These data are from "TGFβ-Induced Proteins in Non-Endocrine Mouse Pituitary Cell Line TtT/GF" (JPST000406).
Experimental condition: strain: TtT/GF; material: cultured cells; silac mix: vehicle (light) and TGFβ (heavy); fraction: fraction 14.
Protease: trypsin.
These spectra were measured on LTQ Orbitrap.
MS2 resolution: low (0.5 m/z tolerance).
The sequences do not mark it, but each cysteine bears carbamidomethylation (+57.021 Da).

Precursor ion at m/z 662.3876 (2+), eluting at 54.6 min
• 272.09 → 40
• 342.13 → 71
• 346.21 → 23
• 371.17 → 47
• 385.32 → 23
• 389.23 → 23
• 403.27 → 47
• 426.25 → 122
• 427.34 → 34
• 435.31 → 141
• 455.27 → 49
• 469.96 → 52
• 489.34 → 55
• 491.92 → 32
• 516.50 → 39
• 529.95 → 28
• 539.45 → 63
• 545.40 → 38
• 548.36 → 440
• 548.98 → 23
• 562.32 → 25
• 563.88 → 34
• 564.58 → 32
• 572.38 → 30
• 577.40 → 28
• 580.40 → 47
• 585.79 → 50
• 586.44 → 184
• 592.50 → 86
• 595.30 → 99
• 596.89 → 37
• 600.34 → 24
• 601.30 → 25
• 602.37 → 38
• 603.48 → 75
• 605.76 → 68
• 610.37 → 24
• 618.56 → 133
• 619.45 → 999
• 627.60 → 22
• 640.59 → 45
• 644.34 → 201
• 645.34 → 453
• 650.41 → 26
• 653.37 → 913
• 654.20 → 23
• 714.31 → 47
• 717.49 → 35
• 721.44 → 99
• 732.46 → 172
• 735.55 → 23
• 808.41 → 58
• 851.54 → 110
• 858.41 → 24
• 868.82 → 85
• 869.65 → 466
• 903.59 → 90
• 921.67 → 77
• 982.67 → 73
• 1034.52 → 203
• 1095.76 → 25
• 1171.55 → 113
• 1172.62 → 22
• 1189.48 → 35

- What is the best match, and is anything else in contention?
  - LDLIHESILHK(+6) [0.99]

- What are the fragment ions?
  403.27 → y3
516.50 → y4
603.48 → y5
732.46 → y6
869.65 → y7
435.31 → y7²⁺
982.67 → y8
1095.76 → y9
548.36 → y9²⁺
342.13 → b3
455.27 → b4
592.50 → b5
721.44 → b6
808.41 → b7
921.67 → b8
1034.52 → b9
1171.55 → b10
385.32 → y3-H2O
851.54 → y7-H2O
426.25 → y7-H2O²⁺
903.59 → b8-H2O
586.44 → y5-NH3 or b10²⁺
653.37 → prec-H2O²⁺
1172.62 → b10 M+1

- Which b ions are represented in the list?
  b3, b4, b5, b6, b7, b8, b9 and b10.

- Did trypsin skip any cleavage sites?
  Zero missed sites.

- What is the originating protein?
  Eukaryotic translation initiation factor 4 gamma 2 (Eif4g2, Q62448), residues 220 to 230.

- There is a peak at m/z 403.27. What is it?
  m/z 403.27 is labelled y3, which refers to the last 3 residues (LHK), charge 1+.